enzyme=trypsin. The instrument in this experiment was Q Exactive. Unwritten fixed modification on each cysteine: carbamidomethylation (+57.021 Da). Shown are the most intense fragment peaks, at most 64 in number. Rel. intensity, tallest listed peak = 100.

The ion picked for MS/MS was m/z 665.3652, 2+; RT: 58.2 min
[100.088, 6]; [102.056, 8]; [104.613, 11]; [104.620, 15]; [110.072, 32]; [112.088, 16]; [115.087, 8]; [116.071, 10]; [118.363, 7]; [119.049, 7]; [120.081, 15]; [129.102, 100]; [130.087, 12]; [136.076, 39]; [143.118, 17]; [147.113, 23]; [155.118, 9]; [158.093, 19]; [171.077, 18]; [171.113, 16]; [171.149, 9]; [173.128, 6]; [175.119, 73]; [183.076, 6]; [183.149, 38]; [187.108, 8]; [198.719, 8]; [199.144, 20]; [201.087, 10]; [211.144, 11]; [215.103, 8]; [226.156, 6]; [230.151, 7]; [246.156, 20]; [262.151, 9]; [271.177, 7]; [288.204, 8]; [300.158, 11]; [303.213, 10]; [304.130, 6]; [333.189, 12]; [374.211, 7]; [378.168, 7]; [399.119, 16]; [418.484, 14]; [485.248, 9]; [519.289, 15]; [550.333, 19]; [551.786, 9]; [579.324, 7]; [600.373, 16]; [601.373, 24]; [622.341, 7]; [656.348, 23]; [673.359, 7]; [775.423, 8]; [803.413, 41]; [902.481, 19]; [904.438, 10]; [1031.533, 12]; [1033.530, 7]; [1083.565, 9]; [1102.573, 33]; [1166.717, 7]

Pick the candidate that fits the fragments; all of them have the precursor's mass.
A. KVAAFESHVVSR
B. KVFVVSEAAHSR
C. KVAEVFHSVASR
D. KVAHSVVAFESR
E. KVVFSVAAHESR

Candidate C.

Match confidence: 0.99
Peak assignments: 175.12 (y1); 262.15 (y2); 333.19 (y3); 519.29 (y5); 656.35 (y6); 803.41 (y7); 902.48 (y8); 1031.53 (y9); 1102.57 (y10); 551.79 (y10^2); 158.09 (y1-NH3); 211.14 (b2-NH3); 300.16 (internal VAE); 102.06 (imm E); 110.07 (imm H); 112.09 (imm R-NH3); 120.08 (imm F)